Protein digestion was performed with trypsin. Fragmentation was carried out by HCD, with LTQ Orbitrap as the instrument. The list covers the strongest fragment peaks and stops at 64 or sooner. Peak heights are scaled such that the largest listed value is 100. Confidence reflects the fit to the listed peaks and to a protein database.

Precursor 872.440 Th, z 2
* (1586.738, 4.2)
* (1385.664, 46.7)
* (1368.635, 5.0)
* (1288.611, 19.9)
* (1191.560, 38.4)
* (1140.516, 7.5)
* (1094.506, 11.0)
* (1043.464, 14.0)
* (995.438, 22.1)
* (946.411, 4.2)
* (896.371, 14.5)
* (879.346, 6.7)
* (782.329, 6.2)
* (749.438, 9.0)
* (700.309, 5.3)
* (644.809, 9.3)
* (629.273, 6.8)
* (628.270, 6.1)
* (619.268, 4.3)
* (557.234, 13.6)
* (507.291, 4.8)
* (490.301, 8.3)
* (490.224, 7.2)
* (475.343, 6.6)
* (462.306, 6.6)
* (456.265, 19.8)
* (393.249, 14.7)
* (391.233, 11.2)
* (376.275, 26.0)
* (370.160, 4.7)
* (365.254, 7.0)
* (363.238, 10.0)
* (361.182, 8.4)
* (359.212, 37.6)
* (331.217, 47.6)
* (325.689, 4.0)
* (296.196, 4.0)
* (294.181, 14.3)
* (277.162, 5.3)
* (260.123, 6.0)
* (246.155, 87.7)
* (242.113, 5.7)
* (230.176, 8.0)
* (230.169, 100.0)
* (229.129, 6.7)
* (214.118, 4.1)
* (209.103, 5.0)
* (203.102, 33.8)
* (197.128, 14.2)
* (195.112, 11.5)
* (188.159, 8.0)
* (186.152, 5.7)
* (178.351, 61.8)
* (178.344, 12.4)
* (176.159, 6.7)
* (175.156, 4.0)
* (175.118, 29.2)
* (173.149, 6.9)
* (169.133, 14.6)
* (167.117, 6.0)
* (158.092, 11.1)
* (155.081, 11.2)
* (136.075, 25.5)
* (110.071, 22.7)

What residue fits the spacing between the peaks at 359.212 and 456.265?
With a residue mass of 97.053, proline (P) matches the gap of 97.053.

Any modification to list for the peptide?
Yes, record a TMT 6/10/11-plex tag on the N-terminus.

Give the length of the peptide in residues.
13 residues.

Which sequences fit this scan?
1. [TMT6plex]-EPPPVVNYEEDAR 0.99

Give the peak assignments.
y1+ at 175.118; y2+ at 246.155; y3+ at 361.182; y4+ at 490.224; y5+ at 619.268; y6+ at 782.329; y7+ at 896.371; y8+ at 995.438; y9+ at 1094.506; y10+ at 1191.560; y11+ at 1288.611; y11++ at 644.809; y12+ at 1385.664; b1+ at 359.212; b2+ at 456.265; b5+ at 749.438; y1-NH3+ at 158.092; y2-NH3+ at 229.129; y7-NH3+ at 879.346; y12-NH3+ at 1368.635; a1+ at 331.217; internal-PP-CO at 167.117; internal-PV-CO at 169.133; internal-PP at 195.112; internal-PV at 197.128; internal-VN at 214.118; internal-PPV at 294.181; internal-PVV at 296.196; internal-PPPV at 391.233; internal-PPVV at 393.249; internal-PPPVV at 490.301; internal-PPVVN at 507.291; imm Y at 136.075; intact tag at 230.169

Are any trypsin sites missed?
No.